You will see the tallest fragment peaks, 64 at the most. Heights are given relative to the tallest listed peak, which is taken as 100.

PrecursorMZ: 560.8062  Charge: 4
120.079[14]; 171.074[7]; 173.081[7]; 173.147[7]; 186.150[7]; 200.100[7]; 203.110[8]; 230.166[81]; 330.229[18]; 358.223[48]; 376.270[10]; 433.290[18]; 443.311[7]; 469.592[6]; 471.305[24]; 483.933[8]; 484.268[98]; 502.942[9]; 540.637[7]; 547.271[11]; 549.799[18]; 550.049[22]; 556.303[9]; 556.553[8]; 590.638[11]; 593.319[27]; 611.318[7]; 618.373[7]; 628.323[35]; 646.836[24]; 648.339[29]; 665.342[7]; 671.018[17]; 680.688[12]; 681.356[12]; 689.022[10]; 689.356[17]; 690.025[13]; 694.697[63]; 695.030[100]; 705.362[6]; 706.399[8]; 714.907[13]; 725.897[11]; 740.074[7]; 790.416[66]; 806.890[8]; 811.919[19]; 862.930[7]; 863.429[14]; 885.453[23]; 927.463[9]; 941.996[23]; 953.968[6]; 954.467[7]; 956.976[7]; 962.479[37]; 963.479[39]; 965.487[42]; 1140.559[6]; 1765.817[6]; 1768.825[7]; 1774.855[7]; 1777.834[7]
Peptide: unknown
Measured neutral mass: 2239.196 Da

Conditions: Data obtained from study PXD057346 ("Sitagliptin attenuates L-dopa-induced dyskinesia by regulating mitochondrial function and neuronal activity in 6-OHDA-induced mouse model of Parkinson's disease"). Species: Mus musculus. Sample conditions: run type: fraction series; material: striatum; mixed conditions: vehicle + L-dopa and sitagliptin + L-dopa; fraction: fraction 01. Proteolytic enzyme: trypsin. Spectra were acquired by HCD fragmentation; the instrument was Orbitrap Exploris 240.